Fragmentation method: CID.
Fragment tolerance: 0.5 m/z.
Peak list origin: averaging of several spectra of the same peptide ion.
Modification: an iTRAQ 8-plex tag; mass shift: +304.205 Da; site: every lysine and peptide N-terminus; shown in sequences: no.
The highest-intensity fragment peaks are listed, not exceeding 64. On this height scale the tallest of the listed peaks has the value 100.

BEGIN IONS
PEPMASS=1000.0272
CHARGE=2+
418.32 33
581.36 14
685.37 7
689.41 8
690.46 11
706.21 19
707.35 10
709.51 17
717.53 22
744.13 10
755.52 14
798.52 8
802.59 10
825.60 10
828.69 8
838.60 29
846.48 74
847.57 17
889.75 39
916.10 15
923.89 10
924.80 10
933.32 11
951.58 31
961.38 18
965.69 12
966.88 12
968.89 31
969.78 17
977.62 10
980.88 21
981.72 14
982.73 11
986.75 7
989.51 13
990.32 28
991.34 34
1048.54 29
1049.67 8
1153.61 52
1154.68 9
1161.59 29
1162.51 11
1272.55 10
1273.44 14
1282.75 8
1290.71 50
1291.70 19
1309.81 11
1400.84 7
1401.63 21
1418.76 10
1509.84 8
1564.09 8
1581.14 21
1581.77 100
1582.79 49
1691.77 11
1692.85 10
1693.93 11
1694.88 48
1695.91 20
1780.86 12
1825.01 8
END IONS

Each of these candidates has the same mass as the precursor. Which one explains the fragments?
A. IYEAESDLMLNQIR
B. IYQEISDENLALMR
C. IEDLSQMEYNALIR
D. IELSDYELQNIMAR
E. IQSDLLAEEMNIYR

B fits best. Matched b and y ions stand at 6 for A, 19 for B, 4 for C, 5 for D and 4 for E.

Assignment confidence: 0.99
Fragment matches:
m/z 1581.77: y(13)
m/z 846.48: y(7)
m/z 1153.61: b(7)
m/z 1290.71: y(11)
m/z 1582.79: y(13) 13C
m/z 991.34: p-H2O++
m/z 418.32: b(1)
m/z 951.58: b(5)
m/z 1048.54: y(9)
m/z 838.60: b(4)
m/z 1161.59: y(10)
m/z 717.53: y(6)
m/z 1291.70: y(11) 13C
m/z 961.38: y(8)
m/z 709.51: b(3)
m/z 847.57: y(7) 13C
m/z 581.36: b(2)
m/z 1162.51: y(10) 13C
m/z 1693.93: b(12)
m/z 1418.76: y(12)
m/z 1154.68: b(7) 13C
m/z 1509.84: b(10)
m/z 1049.67: y(9) 13C
m/z 1282.75: b(8)
m/z 1825.01: b(13)
m/z 1400.84: y(12)-H2O